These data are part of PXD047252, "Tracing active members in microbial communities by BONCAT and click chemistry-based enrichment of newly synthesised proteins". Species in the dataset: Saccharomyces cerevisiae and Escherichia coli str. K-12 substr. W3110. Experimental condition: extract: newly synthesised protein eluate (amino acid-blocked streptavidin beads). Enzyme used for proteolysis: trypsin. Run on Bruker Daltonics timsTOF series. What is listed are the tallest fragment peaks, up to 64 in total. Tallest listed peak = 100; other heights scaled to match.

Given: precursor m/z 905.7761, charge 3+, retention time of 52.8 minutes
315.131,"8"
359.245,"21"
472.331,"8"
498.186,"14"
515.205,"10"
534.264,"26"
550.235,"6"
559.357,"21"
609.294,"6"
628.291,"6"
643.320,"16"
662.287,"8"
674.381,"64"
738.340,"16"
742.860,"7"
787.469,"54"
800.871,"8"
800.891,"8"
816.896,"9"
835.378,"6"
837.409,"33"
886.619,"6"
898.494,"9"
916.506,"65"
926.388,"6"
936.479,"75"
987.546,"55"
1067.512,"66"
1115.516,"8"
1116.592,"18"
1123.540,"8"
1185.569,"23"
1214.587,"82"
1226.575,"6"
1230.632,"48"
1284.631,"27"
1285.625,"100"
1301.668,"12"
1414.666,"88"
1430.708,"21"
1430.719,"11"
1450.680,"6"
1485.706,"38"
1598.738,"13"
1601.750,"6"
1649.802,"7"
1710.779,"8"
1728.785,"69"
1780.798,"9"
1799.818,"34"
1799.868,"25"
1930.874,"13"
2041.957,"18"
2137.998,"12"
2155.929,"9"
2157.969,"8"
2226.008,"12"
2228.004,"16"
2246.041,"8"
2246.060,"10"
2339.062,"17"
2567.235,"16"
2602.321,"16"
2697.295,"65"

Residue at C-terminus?
Arginine (R).

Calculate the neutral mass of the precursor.
Mass (neutral) 2714.306 Da, computed as (m/z − 1.00728) × 3.

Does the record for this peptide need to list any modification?
No, none.

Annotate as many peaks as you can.
ion	m/z
int(EAN)	315.131
y3	359.245
y4	472.331
b10^2	534.264
y5	559.357
b12^2	643.320
y6	674.381
b7	738.340
y14-NH3^2	742.860
y7	787.469
b8	837.409
y8-H2O	898.494
y8	916.506
b9	936.479
y9	987.546
b10	1067.512
y10	1116.592
b11	1214.587
b23-H2O^2	1226.575
y11	1230.632
y12-NH3	1284.631
b12	1285.625
y12	1301.668
b13	1414.666
y13	1430.708
b14	1485.706
b16-H2O	1710.779
b16	1728.785
b17	1799.818
b19	2041.957
b21-H2O	2226.008
b22-H2O	2339.062

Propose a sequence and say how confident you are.
- VSDHALDVVMFAEANEAELDSILAR - 0.99

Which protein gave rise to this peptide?
Uronate isomerase (uxaC, Q8XAI7, Escherichia coli), residues 236 to 260.

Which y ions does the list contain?
y3, y4, y5, y6, y7, y8, y9, y10, y11, y12 and y13.

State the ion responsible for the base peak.
The peak at m/z 1285.625 is b12: the first 12 residues (VSDHALDVVMFA), charge 1+.